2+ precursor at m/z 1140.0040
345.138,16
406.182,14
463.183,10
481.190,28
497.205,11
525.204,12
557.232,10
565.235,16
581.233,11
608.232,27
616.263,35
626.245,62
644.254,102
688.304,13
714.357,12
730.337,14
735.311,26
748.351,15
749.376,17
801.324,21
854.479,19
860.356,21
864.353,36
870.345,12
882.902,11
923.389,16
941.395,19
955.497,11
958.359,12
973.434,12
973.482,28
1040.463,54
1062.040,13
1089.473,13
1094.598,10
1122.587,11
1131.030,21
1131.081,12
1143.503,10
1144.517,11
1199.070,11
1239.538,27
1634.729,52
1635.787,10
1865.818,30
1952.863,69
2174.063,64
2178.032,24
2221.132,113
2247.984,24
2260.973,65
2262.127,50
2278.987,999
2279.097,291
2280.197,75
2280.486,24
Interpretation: YYSTEPEAVDFLEC[+57.0215]AEEAR
Probability: 99%
Mods: carbamidomethylation on C14
Calculated monoisotopic mass: 2277.9736 Da
Error: +8.7 ppm
Backbone bonds with an ion: 9 of 18
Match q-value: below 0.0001
Species: Mus musculus
Order not shown by the fragments: P6-E7, D10-L12, C14-R19
Explained peaks: 2278.99: p | 644.25: b5 | 1952.86: y17 | 626.25: b5-H2O | 1040.46: b9 | 864.35: y7 | 616.26: a5 | 1865.82: y16 | 1239.54: y10 | 735.31: y6 | 941.40: b8 | 923.39: b8-H2O | 870.35: b7 | 497.21: b4-H2O | 882.90: y15²⁺

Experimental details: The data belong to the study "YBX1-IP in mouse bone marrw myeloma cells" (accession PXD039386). Sample organism: Mus musculus. For digestion, trypsin was used. Peptides were fragmented with CID and the spectra were recorded on Q Exactive HF.